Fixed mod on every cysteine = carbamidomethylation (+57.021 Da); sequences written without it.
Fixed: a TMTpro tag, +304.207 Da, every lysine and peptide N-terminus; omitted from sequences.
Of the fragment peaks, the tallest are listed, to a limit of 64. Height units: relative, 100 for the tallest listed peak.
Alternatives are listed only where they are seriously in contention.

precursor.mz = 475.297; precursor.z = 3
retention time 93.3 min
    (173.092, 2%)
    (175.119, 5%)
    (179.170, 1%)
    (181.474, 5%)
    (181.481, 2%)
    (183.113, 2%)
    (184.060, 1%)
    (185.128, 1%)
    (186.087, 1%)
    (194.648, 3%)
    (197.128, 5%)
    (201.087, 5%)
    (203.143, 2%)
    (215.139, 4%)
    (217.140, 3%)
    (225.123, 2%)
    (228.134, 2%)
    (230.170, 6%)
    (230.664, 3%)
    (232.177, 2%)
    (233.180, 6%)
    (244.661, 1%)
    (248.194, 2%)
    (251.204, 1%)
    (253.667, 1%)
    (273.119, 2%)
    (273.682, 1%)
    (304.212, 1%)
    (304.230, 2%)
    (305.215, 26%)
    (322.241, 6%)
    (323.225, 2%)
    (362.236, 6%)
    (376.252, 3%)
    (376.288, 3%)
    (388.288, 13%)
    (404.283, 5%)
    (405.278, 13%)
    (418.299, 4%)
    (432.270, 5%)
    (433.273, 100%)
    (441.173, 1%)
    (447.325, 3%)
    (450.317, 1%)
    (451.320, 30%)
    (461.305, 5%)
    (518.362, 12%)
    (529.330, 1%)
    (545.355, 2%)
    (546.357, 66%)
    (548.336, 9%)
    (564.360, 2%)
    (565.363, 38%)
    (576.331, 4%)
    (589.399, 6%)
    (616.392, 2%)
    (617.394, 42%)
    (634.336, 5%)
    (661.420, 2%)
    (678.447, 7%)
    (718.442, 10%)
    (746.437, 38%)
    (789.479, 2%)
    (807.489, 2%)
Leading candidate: QLAELNK, 50%; else QLAEINK, 50%
Observed mass: 1422.869 Da
Peak assignments, assuming the first: internal AE-CO (173.092); internal LA (185.128); internal AE (201.087); internal LN (228.134); intact tag (305.215); a1 (405.278); b1 (433.273); y1 (451.320); a2 (518.362); b2-NH3 (529.330); b2 (546.357); y2-NH3 (548.336); y2 (565.363); a3 (589.399); b3 (617.394); y3-NH3 (661.420); y3 (678.447); a4 (718.442); b4 (746.437); y4-H2O (789.479); y4 (807.489)

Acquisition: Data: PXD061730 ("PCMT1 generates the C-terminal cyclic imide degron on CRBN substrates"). Species listed for the study: Homo sapiens and Mus musculus. Cleavage enzyme: trypsin. Instrument: Orbitrap Eclipse (fragmentation by HCD).